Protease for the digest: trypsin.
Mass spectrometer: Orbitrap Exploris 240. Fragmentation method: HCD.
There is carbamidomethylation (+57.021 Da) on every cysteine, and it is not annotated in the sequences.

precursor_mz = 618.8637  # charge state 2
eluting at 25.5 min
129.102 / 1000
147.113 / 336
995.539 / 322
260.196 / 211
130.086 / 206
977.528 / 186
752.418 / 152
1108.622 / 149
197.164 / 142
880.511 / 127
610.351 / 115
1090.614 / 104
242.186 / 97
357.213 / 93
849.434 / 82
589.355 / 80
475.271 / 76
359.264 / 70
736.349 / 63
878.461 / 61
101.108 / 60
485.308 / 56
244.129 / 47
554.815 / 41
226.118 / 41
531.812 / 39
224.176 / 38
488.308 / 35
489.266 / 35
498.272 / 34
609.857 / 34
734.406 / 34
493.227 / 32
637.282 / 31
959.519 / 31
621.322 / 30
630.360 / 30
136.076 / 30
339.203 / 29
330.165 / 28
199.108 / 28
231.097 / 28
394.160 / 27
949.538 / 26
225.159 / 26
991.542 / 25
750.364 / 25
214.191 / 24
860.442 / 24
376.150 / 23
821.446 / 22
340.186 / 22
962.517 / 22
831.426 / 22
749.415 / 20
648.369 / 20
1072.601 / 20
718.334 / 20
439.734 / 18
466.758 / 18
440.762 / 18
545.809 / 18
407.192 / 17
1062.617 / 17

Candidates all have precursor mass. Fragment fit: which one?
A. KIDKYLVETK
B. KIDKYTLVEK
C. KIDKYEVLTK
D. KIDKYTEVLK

The answer is KIDKYTEVLK, option D. Matched ions (b and y): 15 for A, 17 for B, 15 for C and 23 for D.

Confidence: 0.99
Annotation: a1 (101.108); y1-H2O (129.102); y1-NH3 (130.086); imm. Y (136.076); y1 (147.113); a2 (214.191); b2-H2O (224.176); b2-NH3 (225.159); int TE (231.097); b2 (242.186); int DK (244.129); y2 (260.196); int TEV (330.165); b3-H2O (339.203); b3-NH3 (340.186); b3 (357.213); y3 (359.264); int YTE-H2O (376.150); int YTE (394.160); int DKY (407.192); b7^2 (439.734); y7^2 (440.762); b4 (485.308); y4 (488.308); b8^2 (489.266); int YTEV (493.227); y8^2 (498.272); b9^2 (545.809); y9^2 (554.815); y5 (589.355); prec-H2O^2 (609.857); prec-NH3^2 (610.351); b5-H2O (630.360); b5 (648.369); y6-H2O (734.406); b6 (749.415); y6 (752.418); b7-H2O (860.442); b7 (878.461); y7 (880.511); a8 (949.538); b8-H2O (959.519); b8 (977.528); y8 (995.539); a9 (1062.617); b9-H2O (1072.601); b9 (1090.614); y9 (1108.622)